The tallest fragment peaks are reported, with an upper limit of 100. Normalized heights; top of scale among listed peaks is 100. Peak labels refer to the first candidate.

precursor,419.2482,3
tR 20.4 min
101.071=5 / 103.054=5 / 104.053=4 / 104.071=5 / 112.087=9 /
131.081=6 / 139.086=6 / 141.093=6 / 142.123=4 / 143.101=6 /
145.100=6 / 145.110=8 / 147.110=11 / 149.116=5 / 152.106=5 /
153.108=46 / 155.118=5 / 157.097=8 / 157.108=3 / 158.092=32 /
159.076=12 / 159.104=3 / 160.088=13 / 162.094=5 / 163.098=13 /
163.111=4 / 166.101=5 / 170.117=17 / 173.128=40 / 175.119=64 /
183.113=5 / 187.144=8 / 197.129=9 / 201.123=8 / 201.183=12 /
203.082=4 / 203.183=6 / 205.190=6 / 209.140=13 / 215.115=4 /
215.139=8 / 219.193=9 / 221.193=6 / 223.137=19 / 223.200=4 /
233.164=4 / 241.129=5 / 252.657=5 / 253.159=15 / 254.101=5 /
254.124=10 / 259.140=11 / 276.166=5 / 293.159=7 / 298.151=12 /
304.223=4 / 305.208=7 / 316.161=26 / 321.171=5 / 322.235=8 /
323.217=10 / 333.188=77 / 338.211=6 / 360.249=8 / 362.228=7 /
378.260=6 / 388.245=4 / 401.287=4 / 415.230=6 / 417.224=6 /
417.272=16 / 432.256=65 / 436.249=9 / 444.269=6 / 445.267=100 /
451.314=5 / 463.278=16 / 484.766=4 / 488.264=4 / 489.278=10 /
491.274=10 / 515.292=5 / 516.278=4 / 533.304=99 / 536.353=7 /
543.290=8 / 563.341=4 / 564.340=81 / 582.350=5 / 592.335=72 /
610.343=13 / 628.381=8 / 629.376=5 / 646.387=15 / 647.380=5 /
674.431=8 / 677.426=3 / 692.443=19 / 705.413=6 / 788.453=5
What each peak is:
- y1 +R, 175.119
- y2 +T, 276.166
- y3 +G, 333.188
- y4 +V, 432.256
- y5 +T, 533.304
- y6 +L, 646.387
- b2 +[iTRAQ8plex]-TG, 463.278
- y1-H2O, 157.108
- y1-NH3, 158.092
- y2-NH3, 259.140
- y3-NH3, 316.161
- y4-NH3, 415.230
- y5-H2O, 515.292
- y5-NH3, 516.278
- y6-H2O, 628.381
- y8-NH3(2+), 417.224
- b2-H2O, 445.267
- b3-H2O, 592.335
- a3, 582.350
- int(GT-CO), 131.081
- int(VG), 157.097
- int(GT), 159.076
- int(TV-CO), 173.128
- int(TV-H2O), 183.113
- int(LT-CO), 187.144
- int(LT-H2O), 197.129
- int(TV), 201.123
- int(LT), 215.139
- immonium R-NH3, 112.087
Candidate: [iTRAQ8plex]-TGFLTVGTR (confident, 99%)
PTMs: an iTRAQ 8-plex tag on the N-terminus
Chemical formula: C49[13C]7H94N15[15N]O16
Error: -0.9 ppm
Share of listed intensity explained: 54%
Protein: Extracellular solute-binding protein (MAE_36300, B0JNM2)
Position in protein: 34-42
Protein's organism: Microcystis aeruginosa
Order taken from the database: T1-G2

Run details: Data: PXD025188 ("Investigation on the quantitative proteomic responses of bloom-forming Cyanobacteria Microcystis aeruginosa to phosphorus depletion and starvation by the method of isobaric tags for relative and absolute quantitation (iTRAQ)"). The sample originates from Microcystis aeruginosa. Recorded for this sample: strain: FACHB-905; material: cells; medium: BG-11 with varied phosphorus; time: 7 days; mixed conditions: phosphorus 5.4 mg/L (2 replicates), 0.054 mg/L (3 replicates), 0 mg/L (3 replicates); fraction: SCX fraction 5. The protease here was trypsin. Data were collected with HCD fragmentation on Q Exactive HF.